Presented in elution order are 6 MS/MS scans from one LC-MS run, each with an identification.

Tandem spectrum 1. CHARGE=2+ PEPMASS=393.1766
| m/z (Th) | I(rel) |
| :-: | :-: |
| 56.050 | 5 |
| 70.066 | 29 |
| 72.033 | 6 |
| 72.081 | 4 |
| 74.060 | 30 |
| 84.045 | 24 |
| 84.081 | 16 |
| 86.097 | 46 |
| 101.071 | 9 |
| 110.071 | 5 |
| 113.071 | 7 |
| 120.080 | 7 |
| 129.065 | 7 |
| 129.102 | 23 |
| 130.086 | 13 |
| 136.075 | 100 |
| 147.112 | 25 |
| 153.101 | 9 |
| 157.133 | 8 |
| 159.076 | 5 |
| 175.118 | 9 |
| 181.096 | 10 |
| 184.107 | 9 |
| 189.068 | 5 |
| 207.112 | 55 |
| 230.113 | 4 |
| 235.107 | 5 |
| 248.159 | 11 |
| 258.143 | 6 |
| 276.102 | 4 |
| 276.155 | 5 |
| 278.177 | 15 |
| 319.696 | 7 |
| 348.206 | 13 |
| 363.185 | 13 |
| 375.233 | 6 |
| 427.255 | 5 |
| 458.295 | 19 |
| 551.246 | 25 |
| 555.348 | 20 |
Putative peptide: AYGMSEK
Match probability: 99%
Could also be: none
Labelled peaks: 136.075 -> immonium Y, 207.112 -> a2, 147.112 -> y1, 551.246 -> y5, 84.045 -> immonium E-H2O, 129.102 -> y1-H2O, 84.081 -> immonium K-NH3, 363.185 -> y3, 130.086 -> y1-NH3, 258.143 -> y2-H2O, 235.107 -> b2, 276.155 -> y2, 276.102 -> int. GMS

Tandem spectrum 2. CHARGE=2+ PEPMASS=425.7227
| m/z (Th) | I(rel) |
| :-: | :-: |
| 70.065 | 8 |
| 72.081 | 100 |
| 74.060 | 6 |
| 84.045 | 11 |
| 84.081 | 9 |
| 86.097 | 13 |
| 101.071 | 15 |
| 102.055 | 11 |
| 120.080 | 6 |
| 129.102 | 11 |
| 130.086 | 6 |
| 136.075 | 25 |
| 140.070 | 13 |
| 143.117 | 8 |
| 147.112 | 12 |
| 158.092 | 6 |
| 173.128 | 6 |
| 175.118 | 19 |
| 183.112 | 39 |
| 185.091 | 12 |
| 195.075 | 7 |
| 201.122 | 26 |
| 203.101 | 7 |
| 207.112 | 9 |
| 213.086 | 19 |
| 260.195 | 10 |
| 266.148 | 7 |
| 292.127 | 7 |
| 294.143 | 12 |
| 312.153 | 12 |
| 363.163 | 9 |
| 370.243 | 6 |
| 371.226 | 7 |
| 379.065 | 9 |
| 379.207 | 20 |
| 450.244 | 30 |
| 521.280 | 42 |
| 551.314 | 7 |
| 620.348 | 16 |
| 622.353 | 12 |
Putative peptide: ETVAAGFR
Match probability: 99%
Could also be: none
Labelled peaks: 72.081 -> immonium V, 521.280 -> y5, 183.112 -> int. TV-H2O, 450.244 -> y4, 201.122 -> int. TV, 379.207 -> y3, 175.118 -> y1, 213.086 -> b2-H2O, 620.348 -> y6, 312.153 -> b3-H2O, 84.045 -> immonium E-H2O, 102.055 -> a1, 203.101 -> a2, 158.092 -> y1-NH3, 173.128 -> int. TV-CO, 120.080 -> immonium F, 74.060 -> immonium T

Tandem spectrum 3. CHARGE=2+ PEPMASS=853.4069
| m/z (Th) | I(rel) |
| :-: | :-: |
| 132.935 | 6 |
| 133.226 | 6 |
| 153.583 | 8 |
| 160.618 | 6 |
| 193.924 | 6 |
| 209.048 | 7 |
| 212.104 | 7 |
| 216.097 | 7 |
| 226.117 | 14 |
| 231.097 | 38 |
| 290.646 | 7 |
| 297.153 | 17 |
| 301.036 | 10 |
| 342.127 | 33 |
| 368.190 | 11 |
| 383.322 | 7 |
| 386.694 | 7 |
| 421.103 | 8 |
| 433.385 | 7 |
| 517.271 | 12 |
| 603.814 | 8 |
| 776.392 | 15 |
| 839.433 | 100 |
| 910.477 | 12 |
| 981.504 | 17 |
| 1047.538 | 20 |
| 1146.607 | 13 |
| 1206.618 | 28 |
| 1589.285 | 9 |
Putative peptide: SAPEDPQAAPPQPSSAR
Match probability: 90%
Could also be: none
Labelled peaks: 839.433 -> y8, 342.127 -> int. PED, 1206.618 -> y12, 981.504 -> y10, 297.153 -> int. PQA, 910.477 -> y9, 517.271 -> y5, 368.190 -> int. PQAA, 603.814 -> y12^2

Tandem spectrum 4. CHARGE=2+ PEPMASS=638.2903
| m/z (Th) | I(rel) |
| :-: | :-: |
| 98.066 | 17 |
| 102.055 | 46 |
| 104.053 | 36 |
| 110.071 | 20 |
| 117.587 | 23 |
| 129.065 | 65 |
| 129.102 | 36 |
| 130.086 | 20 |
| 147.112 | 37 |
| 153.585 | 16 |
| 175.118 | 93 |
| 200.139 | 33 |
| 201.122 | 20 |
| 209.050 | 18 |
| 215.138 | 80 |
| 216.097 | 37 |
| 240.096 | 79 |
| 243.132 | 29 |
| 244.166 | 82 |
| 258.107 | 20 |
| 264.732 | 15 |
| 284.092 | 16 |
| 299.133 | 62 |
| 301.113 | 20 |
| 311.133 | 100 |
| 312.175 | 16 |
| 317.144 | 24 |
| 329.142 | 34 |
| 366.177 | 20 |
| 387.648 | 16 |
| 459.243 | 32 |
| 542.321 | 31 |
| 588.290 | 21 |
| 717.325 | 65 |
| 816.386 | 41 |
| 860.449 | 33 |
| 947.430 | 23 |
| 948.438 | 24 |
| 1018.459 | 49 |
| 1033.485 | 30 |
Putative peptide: EQAMVEEFHR
Match probability: 99%
Could also be: none
Labelled peaks: 311.133 -> b3-H2O, 175.118 -> y1, 240.096 -> b2-H2O, 717.325 -> y5, 1018.459 -> y8, 102.055 -> a1, 816.386 -> y6, 104.053 -> immonium M, 329.142 -> b3, 459.243 -> y3, 948.438 -> y7+i, 947.430 -> y7, 588.290 -> y4, 110.071 -> immonium H, 258.107 -> b2, 312.175 -> y2

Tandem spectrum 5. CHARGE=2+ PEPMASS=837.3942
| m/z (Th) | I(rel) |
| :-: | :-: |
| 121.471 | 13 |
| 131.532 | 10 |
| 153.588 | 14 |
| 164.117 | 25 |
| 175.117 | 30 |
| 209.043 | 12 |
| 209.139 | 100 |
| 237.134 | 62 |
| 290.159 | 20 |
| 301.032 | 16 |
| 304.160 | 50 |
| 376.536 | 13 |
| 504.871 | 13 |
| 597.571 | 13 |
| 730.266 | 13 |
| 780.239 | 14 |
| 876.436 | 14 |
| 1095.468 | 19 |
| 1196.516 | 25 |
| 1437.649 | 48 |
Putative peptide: HVAGLTGANSAEFDER
Match probability: 90%
Could also be: none
Labelled peaks: 209.139 -> a2, 237.134 -> b2, 304.160 -> y2, 1437.649 -> y14, 175.117 -> y1, 1196.516 -> y11, 290.159 -> b3-H2O, 1095.468 -> y10

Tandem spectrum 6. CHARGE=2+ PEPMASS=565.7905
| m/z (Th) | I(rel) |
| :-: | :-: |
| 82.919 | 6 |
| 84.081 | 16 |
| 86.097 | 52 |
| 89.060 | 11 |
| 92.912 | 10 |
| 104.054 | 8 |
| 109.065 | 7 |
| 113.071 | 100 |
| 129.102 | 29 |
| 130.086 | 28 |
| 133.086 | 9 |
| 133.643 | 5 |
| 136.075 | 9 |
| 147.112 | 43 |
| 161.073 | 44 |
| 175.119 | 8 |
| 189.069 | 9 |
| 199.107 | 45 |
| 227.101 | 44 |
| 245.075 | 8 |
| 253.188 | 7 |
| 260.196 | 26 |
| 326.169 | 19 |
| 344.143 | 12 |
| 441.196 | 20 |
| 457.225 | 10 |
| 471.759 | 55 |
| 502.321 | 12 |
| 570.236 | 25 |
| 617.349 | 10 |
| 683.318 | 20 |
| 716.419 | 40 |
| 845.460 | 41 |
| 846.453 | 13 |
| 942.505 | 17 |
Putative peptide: GMPEVDEIIK
Match probability: 99%
Could also be: none
Labelled peaks: 471.759 -> y8^2, 86.097 -> immonium L/I, 199.107 -> int. PE-CO, 227.101 -> int. PE, 161.073 -> a2, 147.112 -> y1, 845.460 -> y7, 716.419 -> y6, 129.102 -> y1-H2O, 130.086 -> y1-NH3, 260.196 -> y2, 570.236 -> int. PEVDE, 683.318 -> int. PEVDEI, 441.196 -> int. PEVD, 326.169 -> int. PEV, 942.505 -> y8, 84.081 -> immonium K-NH3, 502.321 -> y4, 344.143 -> int. EVD, 617.349 -> y5, 457.225 -> int. VDEI, 189.069 -> b2, 245.075 -> int. DE, 104.054 -> immonium M

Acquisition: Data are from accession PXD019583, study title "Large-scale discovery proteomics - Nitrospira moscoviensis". Organism: Nitrospira moscoviensis. Sample details: run type: fraction series; strain: M-1; genome: NZ_CP011801.1; material: cells; medium: NOB mineral salts medium with nitrite; setting: membrane bioreactor, steady state; extract: soluble protein fraction, high pH reversed-phase fractionated; fraction: high pH fraction 2. Digestion: trypsin. Spectrometer: Q Exactive.